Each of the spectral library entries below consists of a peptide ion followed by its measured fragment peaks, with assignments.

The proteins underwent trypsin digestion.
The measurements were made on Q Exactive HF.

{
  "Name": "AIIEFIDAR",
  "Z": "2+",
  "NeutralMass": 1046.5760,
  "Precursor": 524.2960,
  "ions": [[157.133,82,"a2"],[175.118,22,"y1"],[185.128,60,"b2"],[199.180,5],[201.122,2],[215.138,25,"internal-IE-CO"],[233.163,8],[243.133,27,"internal-IE"],[246.155,88,"y2"],[298.211,7,"b3"],[361.182,8,"y3"],[474.265,16,"y4"],[621.333,92,"y5"],[732.363,5,"y6-H2O"],[750.375,90,"y6"],[863.458,100,"y7"]]
}
Reliability: 0.99